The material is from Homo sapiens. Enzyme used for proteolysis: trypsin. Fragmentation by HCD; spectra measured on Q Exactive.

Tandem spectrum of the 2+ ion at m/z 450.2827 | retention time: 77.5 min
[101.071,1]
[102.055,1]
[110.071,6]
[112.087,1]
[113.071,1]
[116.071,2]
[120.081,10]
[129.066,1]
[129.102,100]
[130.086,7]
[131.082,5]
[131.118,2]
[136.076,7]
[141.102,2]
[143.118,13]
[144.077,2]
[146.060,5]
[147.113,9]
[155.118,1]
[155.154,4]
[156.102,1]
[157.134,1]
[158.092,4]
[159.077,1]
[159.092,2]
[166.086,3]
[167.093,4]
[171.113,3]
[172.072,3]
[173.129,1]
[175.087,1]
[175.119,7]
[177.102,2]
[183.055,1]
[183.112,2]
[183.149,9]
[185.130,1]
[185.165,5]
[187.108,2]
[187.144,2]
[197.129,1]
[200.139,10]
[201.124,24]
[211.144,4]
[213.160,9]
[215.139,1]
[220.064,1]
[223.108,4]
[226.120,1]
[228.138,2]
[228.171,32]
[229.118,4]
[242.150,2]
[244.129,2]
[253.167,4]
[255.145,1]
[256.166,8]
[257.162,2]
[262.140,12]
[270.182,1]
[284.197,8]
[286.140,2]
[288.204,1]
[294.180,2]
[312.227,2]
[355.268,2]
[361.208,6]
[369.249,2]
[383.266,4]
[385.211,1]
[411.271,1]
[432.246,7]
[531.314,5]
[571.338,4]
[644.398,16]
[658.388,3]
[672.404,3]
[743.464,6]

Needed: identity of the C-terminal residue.
Lysine, K.

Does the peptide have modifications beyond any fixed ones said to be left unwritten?
Yes. On the peptide: carbamidomethylation on the N-terminus.

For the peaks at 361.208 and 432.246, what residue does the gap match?
Difference 71.038, in line with alanine (A) (residue mass 71.037).

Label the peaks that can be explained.
147.113: y1 +K
262.140: y2 +D
361.208: y3 +V
432.246: y4 +A
531.314: y5 +V
644.398: y6 +L
743.464: y7 +V
256.166: b2 +[Carbamidomethyl]-VV
369.249: b3 +L
130.086: y1-NH3
244.129: y2-H2O
129.102: a1
228.171: a2
143.118: int VA-CO
171.113: int VA
185.165: int VL-CO
213.160: int VL
270.182: int VAV
284.197: int LVA
286.140: int AVD
312.227: int VLV
383.266: int VLVA
385.211: int VAVD

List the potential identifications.
[Carbamidomethyl]-VVLVAVDK (good, 85%)

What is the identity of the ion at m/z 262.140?
Peak at m/z 262.140, assigned y2: the last 2 residues (DK), charge 1+.

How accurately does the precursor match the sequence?
Theory gives m/z 450.2817; the error is then +2.3 ppm.